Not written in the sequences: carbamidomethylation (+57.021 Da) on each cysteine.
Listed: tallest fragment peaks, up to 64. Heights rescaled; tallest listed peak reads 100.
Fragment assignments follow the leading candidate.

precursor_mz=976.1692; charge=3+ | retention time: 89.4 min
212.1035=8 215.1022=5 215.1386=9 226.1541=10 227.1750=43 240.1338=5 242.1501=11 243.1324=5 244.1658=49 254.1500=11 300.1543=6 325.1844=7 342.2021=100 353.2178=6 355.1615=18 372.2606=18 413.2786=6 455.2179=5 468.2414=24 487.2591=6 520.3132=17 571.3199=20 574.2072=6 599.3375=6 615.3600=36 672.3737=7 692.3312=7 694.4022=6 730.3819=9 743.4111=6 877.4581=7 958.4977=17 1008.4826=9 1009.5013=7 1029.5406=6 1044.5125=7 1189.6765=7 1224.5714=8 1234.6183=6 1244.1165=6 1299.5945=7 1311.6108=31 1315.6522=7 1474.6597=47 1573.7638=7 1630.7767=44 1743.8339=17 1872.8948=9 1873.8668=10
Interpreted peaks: 244.1658 (y2 +PK), 372.2606 (y3 +K), 615.3600 (y5 +GW), 730.3819 (y6 +D), 877.4581 (y7 +F), 1008.4826 (y8 +M), 1224.5714 (y10 +SQ(deam)), 1311.6108 (y11 +S), 1474.6597 (y12 +Y), 1573.7638 (y13 +V), 1630.7767 (y14 +G), 1743.8339 (y15 +L), 1872.8948 (y16 +E), 227.1750 (b2 +LL), 342.2021 (b3 +D), 599.3375 (b6 +VGT), 226.1541 (y2-H2O), 1234.6183 (y22-H2O++), 694.4022 (b7-H2O), 215.1022 (DV internal), 215.1386 (TI internal), 242.1501 (IQ internal), 243.1324 (IE internal), 300.1543 (ELG internal)
Candidate peptides:
- LLDVGTIQTIELGVYSSQ(deam)MFDGWKPK 95%
Mods: deamidation on Q18
Elemental formula: C134H208N30O41S
Precursor mass error: +0.8 ppm
Share of listed intensity explained: 68%
Bond coverage: 16 of 25
Taxon: Dreissena polymorpha
Neutral mass: 2925.486 Da

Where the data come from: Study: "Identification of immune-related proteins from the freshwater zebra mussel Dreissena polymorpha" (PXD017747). Source organism: Dreissena polymorpha. The digest was prepared with trypsin. Instrument | Q Exactive HF.